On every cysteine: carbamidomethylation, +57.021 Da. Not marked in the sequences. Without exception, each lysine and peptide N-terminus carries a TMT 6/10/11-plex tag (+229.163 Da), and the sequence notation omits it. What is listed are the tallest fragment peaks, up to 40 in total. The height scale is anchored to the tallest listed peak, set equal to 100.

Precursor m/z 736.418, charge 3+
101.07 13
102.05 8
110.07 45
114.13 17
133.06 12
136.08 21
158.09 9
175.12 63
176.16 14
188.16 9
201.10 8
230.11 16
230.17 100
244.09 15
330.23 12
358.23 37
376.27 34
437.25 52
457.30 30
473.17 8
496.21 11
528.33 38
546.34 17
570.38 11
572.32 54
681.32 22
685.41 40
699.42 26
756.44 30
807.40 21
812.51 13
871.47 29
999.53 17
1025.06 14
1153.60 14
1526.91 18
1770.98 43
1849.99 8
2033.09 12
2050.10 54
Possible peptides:
#1 QVIEILEKDEDYVR (99%)
Mods: only the fixed ones
Calculated mass: 2206.2251 Da
Share of listed intensity explained: 49%
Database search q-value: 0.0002
Taxon: Nematostella vectensis
Neutral mass: 2206.232 Da
Explained peaks: 175.12 (y1), 437.25 (y3), 681.32 (y5), 1153.60 (y7), 1849.99 (y13), 358.23 (b1), 457.30 (b2), 570.38 (b3), 699.42 (b4), 812.51 (b5), 1526.91 (b9), 1770.98 (b11), 158.09 (y1-NH3), 330.23 (a1), 101.07 (Q immonium), 102.05 (E immonium), 136.08 (Y immonium), 230.17 (whole tag)

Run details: Derived from Nematostella vectensis. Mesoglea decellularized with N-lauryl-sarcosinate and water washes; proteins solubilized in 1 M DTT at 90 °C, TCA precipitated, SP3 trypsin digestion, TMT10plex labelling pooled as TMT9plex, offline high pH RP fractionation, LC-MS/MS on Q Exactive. Experimental condition: material: decellularized mesoglea (extracellular matrix). The protease used was trypsin. Spectrometer: Q Exactive.